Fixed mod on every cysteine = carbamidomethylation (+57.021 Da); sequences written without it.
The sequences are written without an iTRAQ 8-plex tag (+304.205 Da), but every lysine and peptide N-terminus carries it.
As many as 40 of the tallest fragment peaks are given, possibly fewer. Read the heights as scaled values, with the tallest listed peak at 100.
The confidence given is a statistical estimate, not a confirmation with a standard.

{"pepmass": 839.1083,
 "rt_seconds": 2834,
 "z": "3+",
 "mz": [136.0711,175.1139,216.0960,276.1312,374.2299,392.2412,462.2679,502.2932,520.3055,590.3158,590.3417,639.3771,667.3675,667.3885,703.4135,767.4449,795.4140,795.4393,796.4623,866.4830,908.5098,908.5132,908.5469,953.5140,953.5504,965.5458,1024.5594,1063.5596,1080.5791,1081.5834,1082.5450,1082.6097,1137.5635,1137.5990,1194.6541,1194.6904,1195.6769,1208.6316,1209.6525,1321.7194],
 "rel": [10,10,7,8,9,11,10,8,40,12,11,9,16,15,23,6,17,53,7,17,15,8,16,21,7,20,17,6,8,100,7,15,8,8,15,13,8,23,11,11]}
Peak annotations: y4+ 462.27 | y5+ +Q 590.32 | y6+ +I 703.41 | y7+ +Y 866.48 | y8+ +S 953.51 | y9+ +A 1024.56 | y10+ +G 1081.58 | y11+ +L 1194.65 | b1+ +S 392.24 | b2+ +Q 520.31 | b3+ +F 667.37 | b4+ +Q 795.44 | b5+ +L 908.51 | b6+ +G 965.55 | b7+ +N[Deamidated] 1080.58 | b8+ +G 1137.60 | b9+ +A 1208.63 | b10+ +L 1321.72 | y10-H2O+ 1063.56 | y16-H2O++ 795.41 | b2-H2O+ 502.29 | a3+ 639.38 | a4+ 767.44
Call: SQFQLGN[Deamidated]GALLGASYIQSVTR 0.99
Mods: deamidation on N7
Chemical formula: C104[13C]7H179N30[15N]O35
Precursor error: -14.1 ppm
Measured neutral mass: 2514.303 Da
Residues the ladder does not order: S18-R21

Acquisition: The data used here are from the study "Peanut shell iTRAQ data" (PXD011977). This one is from Arachis hypogaea. Experimental condition: run type: fraction series; material: shell; extract: high-pH reversed-phase peptide fraction; itraq channels: mixed treatment conditions. Enzyme: trypsin. The spectra were recorded on TripleTOF 5600.